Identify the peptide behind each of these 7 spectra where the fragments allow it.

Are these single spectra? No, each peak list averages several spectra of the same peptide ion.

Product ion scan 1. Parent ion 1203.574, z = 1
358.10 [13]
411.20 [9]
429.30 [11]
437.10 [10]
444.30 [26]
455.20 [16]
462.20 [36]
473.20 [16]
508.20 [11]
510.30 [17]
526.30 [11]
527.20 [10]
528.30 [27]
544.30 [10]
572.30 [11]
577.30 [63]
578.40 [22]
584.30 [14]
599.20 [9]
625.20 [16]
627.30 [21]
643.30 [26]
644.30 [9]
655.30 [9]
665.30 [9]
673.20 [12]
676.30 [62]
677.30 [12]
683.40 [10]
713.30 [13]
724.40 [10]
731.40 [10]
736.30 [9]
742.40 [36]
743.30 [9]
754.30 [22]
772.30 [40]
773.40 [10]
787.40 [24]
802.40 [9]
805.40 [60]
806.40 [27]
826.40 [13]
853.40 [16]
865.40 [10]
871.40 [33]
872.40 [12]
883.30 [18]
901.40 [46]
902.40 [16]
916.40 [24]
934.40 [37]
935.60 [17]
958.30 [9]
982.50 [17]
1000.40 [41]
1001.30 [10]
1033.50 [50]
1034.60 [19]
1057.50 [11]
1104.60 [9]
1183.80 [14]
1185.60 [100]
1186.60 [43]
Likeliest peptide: VAVEEVDEEGK, almost certain
Bond coverage: 10 of 10 | From protein: Prelamin-A/C (Lmna, P48679) | Species: Rattus norvegicus
Peak labels:
358.10 [13] = n/a
411.20 [9] = n/a
429.30 [11] = n/a
437.10 [10] = n/a
444.30 [26] = n/a
455.20 [16] = n/a
462.20 [36] = y4
473.20 [16] = n/a
508.20 [11] = n/a
510.30 [17] = b5-H2O
526.30 [11] = n/a
527.20 [10] = n/a
528.30 [27] = b5
544.30 [10] = n/a
572.30 [11] = n/a
577.30 [63] = y5
578.40 [22] = y5 iso1
584.30 [14] = n/a
599.20 [9] = n/a
625.20 [16] = n/a
627.30 [21] = b6
643.30 [26] = n/a
644.30 [9] = n/a
655.30 [9] = n/a
665.30 [9] = n/a
673.20 [12] = n/a
676.30 [62] = y6
677.30 [12] = y6 iso1
683.40 [10] = n/a
713.30 [13] = n/a
724.40 [10] = b7-H2O
731.40 [10] = n/a
736.30 [9] = n/a
742.40 [36] = b7
743.30 [9] = b7 iso1
754.30 [22] = n/a
772.30 [40] = n/a
773.40 [10] = n/a
787.40 [24] = n/a
802.40 [9] = n/a
805.40 [60] = y7
806.40 [27] = y7 iso1
826.40 [13] = n/a
853.40 [16] = b8-H2O
865.40 [10] = n/a
871.40 [33] = b8
872.40 [12] = b8 iso1
883.30 [18] = n/a
901.40 [46] = n/a
902.40 [16] = n/a
916.40 [24] = y8-H2O
934.40 [37] = y8
935.60 [17] = y8 iso1
958.30 [9] = n/a
982.50 [17] = b9-H2O
1000.40 [41] = b9
1001.30 [10] = b9 iso1
1033.50 [50] = y9
1034.60 [19] = y9 iso1
1057.50 [11] = b10
1104.60 [9] = y10
1183.80 [14] = n/a
1185.60 [100] = precursor-H2O
1186.60 [43] = n/a

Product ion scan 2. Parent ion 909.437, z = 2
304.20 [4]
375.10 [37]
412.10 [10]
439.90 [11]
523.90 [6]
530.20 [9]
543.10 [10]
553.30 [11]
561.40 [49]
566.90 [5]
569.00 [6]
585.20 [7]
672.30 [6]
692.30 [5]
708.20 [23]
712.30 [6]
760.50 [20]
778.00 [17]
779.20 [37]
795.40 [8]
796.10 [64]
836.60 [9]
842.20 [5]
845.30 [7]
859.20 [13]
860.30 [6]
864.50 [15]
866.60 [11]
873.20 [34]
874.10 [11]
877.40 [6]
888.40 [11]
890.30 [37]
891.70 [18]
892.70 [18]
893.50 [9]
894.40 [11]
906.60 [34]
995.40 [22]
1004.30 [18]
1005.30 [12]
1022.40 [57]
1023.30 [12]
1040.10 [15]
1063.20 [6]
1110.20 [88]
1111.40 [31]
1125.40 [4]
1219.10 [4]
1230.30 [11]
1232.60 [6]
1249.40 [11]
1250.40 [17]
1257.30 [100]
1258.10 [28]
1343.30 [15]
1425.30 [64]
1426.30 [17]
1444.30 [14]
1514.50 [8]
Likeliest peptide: Q[-17.0265]TNLENLDQAFSVAER, almost certain
Bond coverage: 8 of 15 | From protein: Plectin (Plec, P30427) | Species: Rattus norvegicus
Peak labels:
304.20 [4] = y2
375.10 [37] = y3
412.10 [10] = a4
439.90 [11] = b4
523.90 [6] = n/a
530.20 [9] = n/a
543.10 [10] = y5-H2O
553.30 [11] = n/a
561.40 [49] = y5
566.90 [5] = n/a
569.00 [6] = b5
585.20 [7] = n/a
672.30 [6] = n/a
692.30 [5] = n/a
708.20 [23] = y6
712.30 [6] = n/a
760.50 [20] = n/a
778.00 [17] = n/a
779.20 [37] = y7
795.40 [8] = n/a
796.10 [64] = b7
836.60 [9] = n/a
842.20 [5] = n/a
845.30 [7] = n/a
859.20 [13] = n/a
860.30 [6] = n/a
864.50 [15] = n/a
866.60 [11] = n/a
873.20 [34] = n/a
874.10 [11] = n/a
877.40 [6] = n/a
888.40 [11] = n/a
890.30 [37] = y8-NH3
891.70 [18] = n/a
892.70 [18] = n/a
893.50 [9] = n/a
894.40 [11] = n/a
906.60 [34] = n/a
995.40 [22] = n/a
1004.30 [18] = y9-H2O
1005.30 [12] = y9-H2O iso1
1022.40 [57] = y9
1023.30 [12] = y9 iso1
1040.10 [15] = n/a
1063.20 [6] = n/a
1110.20 [88] = b10
1111.40 [31] = n/a
1125.40 [4] = n/a
1219.10 [4] = n/a
1230.30 [11] = n/a
1232.60 [6] = y11-NH3
1249.40 [11] = y11
1250.40 [17] = n/a
1257.30 [100] = b11
1258.10 [28] = n/a
1343.30 [15] = n/a
1425.30 [64] = n/a
1426.30 [17] = n/a
1444.30 [14] = n/a
1514.50 [8] = b14

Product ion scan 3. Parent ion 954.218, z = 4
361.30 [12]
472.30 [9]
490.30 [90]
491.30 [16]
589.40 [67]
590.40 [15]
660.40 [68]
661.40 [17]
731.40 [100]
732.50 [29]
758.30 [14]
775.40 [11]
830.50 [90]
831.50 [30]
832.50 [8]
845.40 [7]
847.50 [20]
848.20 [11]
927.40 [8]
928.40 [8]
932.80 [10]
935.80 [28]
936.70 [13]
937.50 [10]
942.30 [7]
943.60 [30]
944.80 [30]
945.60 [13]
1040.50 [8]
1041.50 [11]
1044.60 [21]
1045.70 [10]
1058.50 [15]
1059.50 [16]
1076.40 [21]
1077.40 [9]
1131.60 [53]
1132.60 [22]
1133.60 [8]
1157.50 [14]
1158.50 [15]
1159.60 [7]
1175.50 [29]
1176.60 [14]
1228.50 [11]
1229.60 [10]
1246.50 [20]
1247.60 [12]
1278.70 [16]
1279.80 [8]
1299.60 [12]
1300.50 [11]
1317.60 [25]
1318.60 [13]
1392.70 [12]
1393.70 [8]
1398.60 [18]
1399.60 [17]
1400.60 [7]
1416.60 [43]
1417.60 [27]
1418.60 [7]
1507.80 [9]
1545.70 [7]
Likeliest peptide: SEIGIAM[+15.9949]GSGTAVAKTASEMVLADDNFSTIVAAVEEGR, about even / SEIGIAMGSGTAVAKTASEM[+15.9949]VLADDNFSTIVAAVEEGR, less likely
These differ only in where the modification sits.
From protein: Sarcoplasmic/endoplasmic reticulum calcium ATPase 2 (Atp2a2, P11507) | Species: Rattus norvegicus
Peak labels for the first candidate:
361.30 [12] = y3
472.30 [9] = n/a
490.30 [90] = y4
491.30 [16] = y4 iso1
589.40 [67] = y5
590.40 [15] = y5 iso1
660.40 [68] = y6
661.40 [17] = y6 iso1
731.40 [100] = y7
732.50 [29] = y7 iso1
758.30 [14] = n/a
775.40 [11] = b8
830.50 [90] = y8
831.50 [30] = y8 iso1
832.50 [8] = n/a
845.40 [7] = b9-NH3
847.50 [20] = y16^2+
848.20 [11] = n/a
927.40 [8] = n/a
928.40 [8] = n/a
932.80 [10] = n/a
935.80 [28] = n/a
936.70 [13] = n/a
937.50 [10] = n/a
942.30 [7] = n/a
943.60 [30] = y9
944.80 [30] = n/a
945.60 [13] = n/a
1040.50 [8] = n/a
1041.50 [11] = n/a
1044.60 [21] = y10
1045.70 [10] = y10 iso1
1058.50 [15] = n/a
1059.50 [16] = n/a
1076.40 [21] = n/a
1077.40 [9] = n/a
1131.60 [53] = y11
1132.60 [22] = y11 iso1
1133.60 [8] = n/a
1157.50 [14] = n/a
1158.50 [15] = n/a
1159.60 [7] = n/a
1175.50 [29] = n/a
1176.60 [14] = n/a
1228.50 [11] = n/a
1229.60 [10] = n/a
1246.50 [20] = n/a
1247.60 [12] = n/a
1278.70 [16] = y12
1279.80 [8] = y12 iso1
1299.60 [12] = n/a
1300.50 [11] = n/a
1317.60 [25] = n/a
1318.60 [13] = n/a
1392.70 [12] = y13
1393.70 [8] = y13 iso1
1398.60 [18] = n/a
1399.60 [17] = n/a
1400.60 [7] = n/a
1416.60 [43] = n/a
1417.60 [27] = n/a
1418.60 [7] = n/a
1507.80 [9] = y14
1545.70 [7] = n/a

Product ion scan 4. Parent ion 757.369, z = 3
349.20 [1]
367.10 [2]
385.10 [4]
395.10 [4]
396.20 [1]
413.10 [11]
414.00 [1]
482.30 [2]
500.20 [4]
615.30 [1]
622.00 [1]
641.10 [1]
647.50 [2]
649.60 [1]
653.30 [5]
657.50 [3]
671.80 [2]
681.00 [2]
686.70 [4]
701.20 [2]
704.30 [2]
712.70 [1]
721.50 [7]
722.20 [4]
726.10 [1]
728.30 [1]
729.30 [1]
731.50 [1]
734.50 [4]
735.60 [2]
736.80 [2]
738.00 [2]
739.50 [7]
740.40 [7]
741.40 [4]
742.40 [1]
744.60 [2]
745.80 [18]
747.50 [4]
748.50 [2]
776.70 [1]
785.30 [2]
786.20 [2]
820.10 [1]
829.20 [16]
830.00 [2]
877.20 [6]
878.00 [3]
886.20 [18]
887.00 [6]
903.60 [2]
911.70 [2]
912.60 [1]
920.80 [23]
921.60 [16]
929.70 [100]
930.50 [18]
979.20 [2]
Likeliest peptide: Q[-17.0265]TTVSNSQQAYQEAFEISKK, highly likely
Bond coverage: 5 of 19 | From protein: 14-3-3 protein beta/alpha (Ywhab, P35213) | Species: Rattus norvegicus
Peak labels:
349.20 [1] = n/a
367.10 [2] = n/a
385.10 [4] = n/a
395.10 [4] = b4-H2O
396.20 [1] = b4-H2O iso1
413.10 [11] = b4
414.00 [1] = b4 iso1
482.30 [2] = n/a
500.20 [4] = b5
615.30 [1] = n/a
622.00 [1] = n/a
641.10 [1] = n/a
647.50 [2] = n/a
649.60 [1] = n/a
653.30 [5] = n/a
657.50 [3] = y11^2+
671.80 [2] = n/a
681.00 [2] = n/a
686.70 [4] = n/a
701.20 [2] = n/a
704.30 [2] = n/a
712.70 [1] = n/a
721.50 [7] = y12^2+
722.20 [4] = n/a
726.10 [1] = n/a
728.30 [1] = n/a
729.30 [1] = n/a
731.50 [1] = n/a
734.50 [4] = n/a
735.60 [2] = n/a
736.80 [2] = n/a
738.00 [2] = n/a
739.50 [7] = n/a
740.40 [7] = n/a
741.40 [4] = n/a
742.40 [1] = n/a
744.60 [2] = n/a
745.80 [18] = n/a
747.50 [4] = n/a
748.50 [2] = n/a
776.70 [1] = n/a
785.30 [2] = y13^2+
786.20 [2] = n/a
820.10 [1] = n/a
829.20 [16] = b8
830.00 [2] = n/a
877.20 [6] = n/a
878.00 [3] = n/a
886.20 [18] = y15^2+
887.00 [6] = n/a
903.60 [2] = n/a
911.70 [2] = n/a
912.60 [1] = n/a
920.80 [23] = y16-H2O^2+ or y16-NH3^2+
921.60 [16] = n/a
929.70 [100] = y16^2+
930.50 [18] = n/a
979.20 [2] = n/a

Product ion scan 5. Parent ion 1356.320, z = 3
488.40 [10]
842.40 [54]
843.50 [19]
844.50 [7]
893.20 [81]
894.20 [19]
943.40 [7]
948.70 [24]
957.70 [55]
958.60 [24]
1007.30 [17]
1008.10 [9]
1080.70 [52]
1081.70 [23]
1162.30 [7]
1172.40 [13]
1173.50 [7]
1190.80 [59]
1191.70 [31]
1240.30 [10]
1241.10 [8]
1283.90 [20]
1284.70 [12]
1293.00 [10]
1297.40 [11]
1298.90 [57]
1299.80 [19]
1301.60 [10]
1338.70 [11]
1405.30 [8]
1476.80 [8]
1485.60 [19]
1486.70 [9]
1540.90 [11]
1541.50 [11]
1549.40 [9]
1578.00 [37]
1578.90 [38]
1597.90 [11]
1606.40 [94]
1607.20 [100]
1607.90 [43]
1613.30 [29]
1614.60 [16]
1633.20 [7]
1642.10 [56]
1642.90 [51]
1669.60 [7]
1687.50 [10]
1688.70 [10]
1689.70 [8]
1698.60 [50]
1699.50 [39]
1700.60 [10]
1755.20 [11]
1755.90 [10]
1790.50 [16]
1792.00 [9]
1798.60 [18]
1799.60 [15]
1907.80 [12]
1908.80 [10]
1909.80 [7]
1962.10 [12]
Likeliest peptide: SSPSLSILAGGQC[+57.0215]NESVGYFVEPC[+57.0215]IIESKDPQEPIMK, almost certain
Bond coverage: 18 of 36 | From protein: Delta-1-pyrroline-5-carboxylate dehydrogenase, mitochondrial (Aldh4a1, P0C2X9) | Species: Rattus norvegicus
Peak labels:
488.40 [10] = y4
842.40 [54] = y7
843.50 [19] = y7 iso1
844.50 [7] = n/a
893.20 [81] = n/a
894.20 [19] = n/a
943.40 [7] = n/a
948.70 [24] = n/a
957.70 [55] = y8 or y16^2+
958.60 [24] = n/a
1007.30 [17] = y17^2+
1008.10 [9] = n/a
1080.70 [52] = y18^2+
1081.70 [23] = n/a
1162.30 [7] = y19^2+
1172.40 [13] = y10
1173.50 [7] = y10 iso1
1190.80 [59] = y20^2+ or b23^2+
1191.70 [31] = n/a
1240.30 [10] = y21^2+
1241.10 [8] = n/a
1283.90 [20] = y22^2+
1284.70 [12] = n/a
1293.00 [10] = n/a
1297.40 [11] = n/a
1298.90 [57] = n/a
1299.80 [19] = n/a
1301.60 [10] = y11
1338.70 [11] = n/a
1405.30 [8] = y24^2+
1476.80 [8] = n/a
1485.60 [19] = y25^2+
1486.70 [9] = n/a
1540.90 [11] = n/a
1541.50 [11] = n/a
1549.40 [9] = y26^2+
1578.00 [37] = y27^2+
1578.90 [38] = n/a
1597.90 [11] = n/a
1606.40 [94] = y28^2+
1607.20 [100] = n/a
1607.90 [43] = n/a
1613.30 [29] = b30^2+
1614.60 [16] = n/a
1633.20 [7] = n/a
1642.10 [56] = y29^2+
1642.90 [51] = n/a
1669.60 [7] = n/a
1687.50 [10] = n/a
1688.70 [10] = n/a
1689.70 [8] = n/a
1698.60 [50] = y30^2+
1699.50 [39] = n/a
1700.60 [10] = n/a
1755.20 [11] = y31^2+
1755.90 [10] = n/a
1790.50 [16] = b33^2+
1792.00 [9] = n/a
1798.60 [18] = y32^2+
1799.60 [15] = n/a
1907.80 [12] = b19
1908.80 [10] = b19 iso1
1909.80 [7] = n/a
1962.10 [12] = n/a

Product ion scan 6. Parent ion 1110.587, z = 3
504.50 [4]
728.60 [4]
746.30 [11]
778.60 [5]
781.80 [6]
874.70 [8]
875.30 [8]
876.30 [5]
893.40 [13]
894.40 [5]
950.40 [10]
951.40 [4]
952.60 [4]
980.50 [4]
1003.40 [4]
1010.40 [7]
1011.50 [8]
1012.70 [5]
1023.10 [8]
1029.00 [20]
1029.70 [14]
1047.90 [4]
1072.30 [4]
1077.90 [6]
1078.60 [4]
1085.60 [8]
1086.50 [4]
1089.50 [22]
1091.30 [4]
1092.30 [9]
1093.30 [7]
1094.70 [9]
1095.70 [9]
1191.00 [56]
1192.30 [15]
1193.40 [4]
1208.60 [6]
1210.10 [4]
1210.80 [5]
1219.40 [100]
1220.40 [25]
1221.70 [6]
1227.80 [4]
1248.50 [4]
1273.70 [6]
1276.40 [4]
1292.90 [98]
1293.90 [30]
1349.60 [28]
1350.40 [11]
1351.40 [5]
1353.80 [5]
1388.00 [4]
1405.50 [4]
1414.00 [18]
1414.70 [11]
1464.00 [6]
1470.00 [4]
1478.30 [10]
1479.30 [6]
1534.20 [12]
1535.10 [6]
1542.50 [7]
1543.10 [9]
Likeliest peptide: VM[+15.9949]QEEIFGPILPIVSVKNVEEAINFINDR, almost certain
Bond coverage: 11 of 28 | From protein: Aldehyde dehydrogenase family 3 member A2 (Aldh3a2, P30839) | Species: Rattus norvegicus
Peak labels:
504.50 [4] = n/a
728.60 [4] = n/a
746.30 [11] = b6
778.60 [5] = n/a
781.80 [6] = n/a
874.70 [8] = y15^2+
875.30 [8] = b7-H2O
876.30 [5] = b7-H2O iso1
893.40 [13] = b7
894.40 [5] = b7 iso1
950.40 [10] = b8
951.40 [4] = b8 iso1
952.60 [4] = n/a
980.50 [4] = n/a
1003.40 [4] = n/a
1010.40 [7] = n/a
1011.50 [8] = n/a
1012.70 [5] = n/a
1023.10 [8] = n/a
1029.00 [20] = y18^2+
1029.70 [14] = n/a
1047.90 [4] = n/a
1072.30 [4] = n/a
1077.90 [6] = n/a
1078.60 [4] = n/a
1085.60 [8] = y19^2+
1086.50 [4] = n/a
1089.50 [22] = n/a
1091.30 [4] = n/a
1092.30 [9] = n/a
1093.30 [7] = n/a
1094.70 [9] = n/a
1095.70 [9] = n/a
1191.00 [56] = y21^2+
1192.30 [15] = n/a
1193.40 [4] = n/a
1208.60 [6] = n/a
1210.10 [4] = n/a
1210.80 [5] = n/a
1219.40 [100] = y22^2+
1220.40 [25] = n/a
1221.70 [6] = n/a
1227.80 [4] = n/a
1248.50 [4] = n/a
1273.70 [6] = b11
1276.40 [4] = n/a
1292.90 [98] = y23^2+
1293.90 [30] = n/a
1349.60 [28] = y24^2+
1350.40 [11] = n/a
1351.40 [5] = n/a
1353.80 [5] = n/a
1388.00 [4] = n/a
1405.50 [4] = n/a
1414.00 [18] = y25^2+
1414.70 [11] = n/a
1464.00 [6] = b26^2+
1470.00 [4] = n/a
1478.30 [10] = y26^2+
1479.30 [6] = n/a
1534.20 [12] = n/a
1535.10 [6] = n/a
1542.50 [7] = y27^2+
1543.10 [9] = n/a

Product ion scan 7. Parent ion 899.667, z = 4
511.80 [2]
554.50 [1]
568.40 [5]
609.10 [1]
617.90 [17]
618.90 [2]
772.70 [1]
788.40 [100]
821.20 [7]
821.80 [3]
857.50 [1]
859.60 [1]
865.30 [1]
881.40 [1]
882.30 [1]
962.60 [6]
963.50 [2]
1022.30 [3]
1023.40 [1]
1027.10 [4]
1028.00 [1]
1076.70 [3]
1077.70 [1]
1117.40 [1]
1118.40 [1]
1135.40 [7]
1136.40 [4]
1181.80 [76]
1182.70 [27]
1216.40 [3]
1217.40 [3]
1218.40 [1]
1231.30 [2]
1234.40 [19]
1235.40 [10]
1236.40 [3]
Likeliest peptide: YASIC[+57.0215]QQNGLVPIVEPEVLPDGDHDLEHC[+57.0215]QY, about even
Peak labels:
511.80 [2] = n/a
554.50 [1] = n/a
568.40 [5] = n/a
609.10 [1] = n/a
617.90 [17] = b11^2+
618.90 [2] = n/a
772.70 [1] = n/a
788.40 [100] = y20^3+
821.20 [7] = y21^3+
821.80 [3] = n/a
857.50 [1] = n/a
859.60 [1] = n/a
865.30 [1] = n/a
881.40 [1] = n/a
882.30 [1] = n/a
962.60 [6] = y16^2+
963.50 [2] = n/a
1022.30 [3] = b9
1023.40 [1] = b9 iso1
1027.10 [4] = y17^2+
1028.00 [1] = n/a
1076.70 [3] = y18^2+
1077.70 [1] = n/a
1117.40 [1] = n/a
1118.40 [1] = n/a
1135.40 [7] = b10
1136.40 [4] = b10 iso1
1181.80 [76] = y20^2+ or b22-H2O^2+
1182.70 [27] = n/a
1216.40 [3] = y9
1217.40 [3] = b11-NH3
1218.40 [1] = b11-NH3 iso1
1231.30 [2] = y21^2+
1234.40 [19] = b11
1235.40 [10] = b11 iso1
1236.40 [3] = n/a

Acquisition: Organism: Rattus norvegicus. For these spectra the fragmentation method was CID. Fragment m/z values are accurate only to about 0.5.